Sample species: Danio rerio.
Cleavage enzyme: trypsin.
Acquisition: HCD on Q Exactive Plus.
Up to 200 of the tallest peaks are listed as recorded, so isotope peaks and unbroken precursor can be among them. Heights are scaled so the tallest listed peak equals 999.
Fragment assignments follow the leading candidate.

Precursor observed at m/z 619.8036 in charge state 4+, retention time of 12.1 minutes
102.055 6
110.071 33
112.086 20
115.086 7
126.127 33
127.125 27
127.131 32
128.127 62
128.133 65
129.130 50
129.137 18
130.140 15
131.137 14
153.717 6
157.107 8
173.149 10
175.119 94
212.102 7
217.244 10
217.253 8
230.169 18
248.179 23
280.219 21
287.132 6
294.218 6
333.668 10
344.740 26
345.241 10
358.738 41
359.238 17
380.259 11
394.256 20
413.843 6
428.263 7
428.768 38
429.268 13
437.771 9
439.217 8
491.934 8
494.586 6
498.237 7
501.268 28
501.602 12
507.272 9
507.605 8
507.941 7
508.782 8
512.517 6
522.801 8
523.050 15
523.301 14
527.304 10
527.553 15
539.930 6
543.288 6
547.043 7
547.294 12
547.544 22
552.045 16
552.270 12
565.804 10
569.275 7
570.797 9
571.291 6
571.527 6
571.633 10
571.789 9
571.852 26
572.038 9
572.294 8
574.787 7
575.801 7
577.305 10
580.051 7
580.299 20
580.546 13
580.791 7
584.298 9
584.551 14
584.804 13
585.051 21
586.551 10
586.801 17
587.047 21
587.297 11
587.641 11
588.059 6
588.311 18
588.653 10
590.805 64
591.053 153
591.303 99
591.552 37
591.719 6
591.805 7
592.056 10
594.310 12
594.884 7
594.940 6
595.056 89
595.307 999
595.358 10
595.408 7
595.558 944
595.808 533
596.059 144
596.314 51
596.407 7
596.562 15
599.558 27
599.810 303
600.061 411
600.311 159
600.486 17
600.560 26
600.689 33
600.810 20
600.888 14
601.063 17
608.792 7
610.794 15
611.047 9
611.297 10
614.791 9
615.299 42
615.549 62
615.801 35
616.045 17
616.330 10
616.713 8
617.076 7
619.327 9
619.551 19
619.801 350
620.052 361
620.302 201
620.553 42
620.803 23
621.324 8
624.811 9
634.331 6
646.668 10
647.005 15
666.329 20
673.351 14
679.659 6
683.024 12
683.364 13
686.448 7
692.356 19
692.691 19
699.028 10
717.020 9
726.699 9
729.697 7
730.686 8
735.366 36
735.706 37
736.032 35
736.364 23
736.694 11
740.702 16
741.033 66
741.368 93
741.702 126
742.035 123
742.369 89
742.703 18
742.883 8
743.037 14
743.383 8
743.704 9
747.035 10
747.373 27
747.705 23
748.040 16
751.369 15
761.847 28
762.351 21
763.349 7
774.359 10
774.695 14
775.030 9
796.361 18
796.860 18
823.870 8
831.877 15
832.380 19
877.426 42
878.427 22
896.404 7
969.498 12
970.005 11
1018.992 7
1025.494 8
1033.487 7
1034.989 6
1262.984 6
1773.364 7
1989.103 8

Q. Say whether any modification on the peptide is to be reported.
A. Yes, it bears a TMT 6/10/11-plex tag on the N-terminus, a TMT 6/10/11-plex tag on K1, phosphorylation on S4 and carbamidomethylation on C5.

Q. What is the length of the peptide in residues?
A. Length: 17 residues.

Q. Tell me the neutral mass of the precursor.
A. Evaluating 4 × (m/z − 1.00728) gives 2475.185 Da.

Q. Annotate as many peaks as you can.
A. imm E = 102.055, imm H = 110.071, imm R-NH3 = 112.086, tag reporter = 126.127, tag reporter = 127.125, tag reporter = 127.131, tag reporter = 128.127, tag reporter = 128.133, tag reporter = 129.130, tag reporter = 129.137, tag reporter = 130.140, tag reporter = 131.137, y1-H2O = 157.107, y1 = 175.119, whole tag = 230.169, y2-NH3 = 287.132, b1^2+ = 294.218, y6^2+ = 333.668, b2^2+ = 358.738, b2^2+ isotope = 359.238, b3^2+ = 394.256, b4-H3PO4^2+ = 428.768, b4-H3PO4^2+ isotope = 429.268, y8^2+ = 439.217, y4 = 498.237, b5-H3PO4^2+ = 508.782, b6-H3PO4^2+ = 565.804, y5 = 569.275, precursor-H3PO4^4+ = 595.307, precursor-H3PO4^4+ isotope = 595.558, precursor-H3PO4^4+ 2nd isotope = 595.808, precursor-H3PO4^4+ 3rd isotope = 596.059, b6^2+ = 614.791, precursor-H2O^4+ = 615.299, precursor-NH3^4+ = 615.549, precursor-NH3^4+ isotope = 615.801, b7-H3PO4^2+ = 616.330, precursor^4+ = 619.801, precursor^4+ isotope = 620.052, precursor^4+ 2nd isotope = 620.302, precursor^4+ 3rd isotope = 620.553, y11^2+ = 624.811, y6 = 666.329, b8-H3PO4^2+ = 673.351, y13^2+ = 761.847, y13^2+ isotope = 762.351, y14-H3PO4^2+ = 796.361, y14-H3PO4^2+ isotope = 796.860, y15-H3PO4^2+ = 831.877, y15-H3PO4^2+ isotope = 832.380, y8 = 877.426, y8 isotope = 878.427, y16-H3PO4^2+ = 896.404, b14-H3PO4^2+ = 969.498, b14-H3PO4^2+ isotope = 970.005

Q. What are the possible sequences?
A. (tmt)-K(tmt)EAS(ph)C(cam)NTNRPNPAGHER (firm, 98%)

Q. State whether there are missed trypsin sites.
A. The count is 1, after K1.